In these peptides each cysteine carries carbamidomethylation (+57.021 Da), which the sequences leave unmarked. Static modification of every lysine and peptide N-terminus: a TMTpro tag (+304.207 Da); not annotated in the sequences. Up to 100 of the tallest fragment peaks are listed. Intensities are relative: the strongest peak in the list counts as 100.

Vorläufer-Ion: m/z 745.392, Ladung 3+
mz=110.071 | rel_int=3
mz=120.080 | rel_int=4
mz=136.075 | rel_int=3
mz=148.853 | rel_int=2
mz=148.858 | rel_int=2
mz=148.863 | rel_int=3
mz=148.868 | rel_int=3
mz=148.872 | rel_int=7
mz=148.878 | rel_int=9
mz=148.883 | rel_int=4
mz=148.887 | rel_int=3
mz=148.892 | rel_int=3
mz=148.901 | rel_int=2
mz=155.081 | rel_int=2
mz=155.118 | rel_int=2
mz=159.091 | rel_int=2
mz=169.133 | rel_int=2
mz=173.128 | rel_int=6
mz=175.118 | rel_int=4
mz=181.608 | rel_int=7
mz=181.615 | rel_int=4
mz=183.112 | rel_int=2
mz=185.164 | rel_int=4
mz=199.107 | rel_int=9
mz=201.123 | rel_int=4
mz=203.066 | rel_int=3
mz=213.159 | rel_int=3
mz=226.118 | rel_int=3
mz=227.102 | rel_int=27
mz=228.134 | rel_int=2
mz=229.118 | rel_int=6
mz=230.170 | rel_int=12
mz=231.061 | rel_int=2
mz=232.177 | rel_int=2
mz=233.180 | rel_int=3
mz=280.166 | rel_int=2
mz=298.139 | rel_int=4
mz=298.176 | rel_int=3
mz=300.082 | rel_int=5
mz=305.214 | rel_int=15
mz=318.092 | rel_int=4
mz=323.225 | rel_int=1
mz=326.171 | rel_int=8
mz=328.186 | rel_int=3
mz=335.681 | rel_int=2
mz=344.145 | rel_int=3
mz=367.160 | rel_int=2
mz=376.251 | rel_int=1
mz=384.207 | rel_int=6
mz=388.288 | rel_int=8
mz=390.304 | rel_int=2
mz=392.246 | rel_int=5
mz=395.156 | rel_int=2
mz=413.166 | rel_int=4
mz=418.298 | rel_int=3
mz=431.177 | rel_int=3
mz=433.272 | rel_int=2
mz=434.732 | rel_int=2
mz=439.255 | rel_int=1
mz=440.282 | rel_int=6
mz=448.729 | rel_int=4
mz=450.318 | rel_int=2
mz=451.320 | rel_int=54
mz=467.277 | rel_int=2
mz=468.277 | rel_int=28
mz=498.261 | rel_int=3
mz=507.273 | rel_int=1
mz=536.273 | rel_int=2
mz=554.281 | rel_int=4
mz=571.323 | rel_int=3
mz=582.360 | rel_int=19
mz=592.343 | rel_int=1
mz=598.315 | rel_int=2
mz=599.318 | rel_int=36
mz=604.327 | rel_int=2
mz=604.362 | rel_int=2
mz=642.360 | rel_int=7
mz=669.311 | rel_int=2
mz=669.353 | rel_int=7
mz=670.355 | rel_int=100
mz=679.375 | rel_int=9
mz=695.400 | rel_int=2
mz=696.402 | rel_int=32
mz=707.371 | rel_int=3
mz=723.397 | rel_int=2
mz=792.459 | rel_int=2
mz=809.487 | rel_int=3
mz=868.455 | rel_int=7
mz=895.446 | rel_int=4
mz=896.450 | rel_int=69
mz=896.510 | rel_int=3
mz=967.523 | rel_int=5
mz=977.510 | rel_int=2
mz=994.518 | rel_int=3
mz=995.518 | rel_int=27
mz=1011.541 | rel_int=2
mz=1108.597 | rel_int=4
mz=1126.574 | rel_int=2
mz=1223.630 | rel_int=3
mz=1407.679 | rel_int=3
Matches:
1. YMAPEVLDDSINMK | 99%
Modifications: only the fixed ones
Formula: C86[13C]14H162N18[15N]4O30S2
Cleavages seen: 12 of 13
Protein: TGF-beta receptor type-1 (TGFBR1, P36897)
Taxon: Homo sapiens
Observed mass: 2233.154 Da
Peak annotations: {"451.320": "y1", "582.360": "y2", "696.402": "y3", "809.487": "y4", "896.510": "y5", "1011.541": "y6", "1126.574": "y7", "468.277": "b1", "599.318": "b2", "670.355": "b3", "896.450": "b5", "995.518": "b6", "1108.597": "b7", "1223.630": "b8", "679.375": "y3-17", "792.459": "y4-17", "994.518": "y6-17", "977.510": "b6-18", "1407.679": "b10-18", "440.282": "a1", "571.323": "a2", "642.360": "a3", "868.455": "a5", "967.523": "a6", "173.128": "internal-SI-28", "183.112": "internal-SI-18", "185.164": "internal-VL-28", "199.107": "internal-PE-28", "201.123": "internal-SI", "203.066": "internal-DS", "213.159": "internal-VL", "227.102": "internal-PE", "228.134": "internal-IN", "229.118": "internal-EV", "231.061": "internal-DD", "298.139": "internal-APE", "300.082": "internal-DDS-18", "318.092": "internal-DDS", "326.171": "internal-PEV", "328.186": "internal-VLD", "344.145": "internal-LDD", "431.177": "internal-LDDS", "439.255": "internal-PEVL", "554.281": "internal-PEVLD", "669.311": "internal-PEVLDD", "136.075": "imm(Y)", "305.214": "intact tag"}

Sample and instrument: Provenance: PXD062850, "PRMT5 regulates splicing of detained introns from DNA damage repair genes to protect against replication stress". Sample: Homo sapiens. Proteolytic enzyme: trypsin. Precursors were fragmented using HCD; instrument: Orbitrap Eclipse.